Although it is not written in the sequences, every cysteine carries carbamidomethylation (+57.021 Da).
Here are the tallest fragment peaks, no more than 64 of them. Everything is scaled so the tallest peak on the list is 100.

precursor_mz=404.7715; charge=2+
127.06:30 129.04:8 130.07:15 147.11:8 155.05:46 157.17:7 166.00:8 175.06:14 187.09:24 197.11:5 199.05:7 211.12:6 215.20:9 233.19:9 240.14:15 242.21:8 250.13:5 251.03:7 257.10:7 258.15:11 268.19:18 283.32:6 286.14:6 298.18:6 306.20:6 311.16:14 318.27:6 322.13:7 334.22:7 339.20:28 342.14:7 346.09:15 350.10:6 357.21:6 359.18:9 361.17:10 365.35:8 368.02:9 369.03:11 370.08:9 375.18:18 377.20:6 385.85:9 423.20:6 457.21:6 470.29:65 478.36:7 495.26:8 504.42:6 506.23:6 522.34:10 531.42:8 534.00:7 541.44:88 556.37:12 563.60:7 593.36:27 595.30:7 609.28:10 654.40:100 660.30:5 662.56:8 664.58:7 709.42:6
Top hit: GPLAPILK
Certainty: 0.99
Modifications: none; Error: +8.2 ppm; Explained intensity: 51%; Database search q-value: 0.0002; From protein: GMP reductase (GMPR, E9BDA8); Residues: 439-446; Taxon: Leishmania donovani; Order taken from the database: G1-P2, P5-L7
Ion assignments:
654.40 → y6
541.44 → y5
470.29 → y4
155.05 → b2
127.06 → a2
339.20 → b4
268.19 → b3
240.14 → a3
130.07 → y1-NH3
311.16 → a4
242.21 → y2-H2O
147.11 → y1
662.56 → b7
250.13 → b3-H2O

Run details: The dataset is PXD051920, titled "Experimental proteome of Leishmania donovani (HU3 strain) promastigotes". Taxon: Leishmania donovani. Deep proteome profiling of Leishmania donovani HU3 promastigotes used for proteogenomic re-annotation of the genome, including new protein-coding genes, N-terminal extensions and post-translational modifications. A single cultured sample was digested by different procedures (S-Trap or in-gel, trypsin or chymotrypsin) and analysed by LC-MS/MS; there are no experimental groups. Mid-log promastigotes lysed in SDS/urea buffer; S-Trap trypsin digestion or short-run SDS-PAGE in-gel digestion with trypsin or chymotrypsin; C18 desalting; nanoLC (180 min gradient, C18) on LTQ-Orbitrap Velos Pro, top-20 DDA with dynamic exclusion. Sample conditions: strain: HU3; material: promastigote cells; time: mid-logarithmic growth phase; medium: RPMI with 10% fetal bovine serum and hemin. Peptides were produced with trypsin as the protease. The instrument in this experiment was LTQ Orbitrap Velos. Fragments were measured at unit resolution, so match them within 0.5 m/z.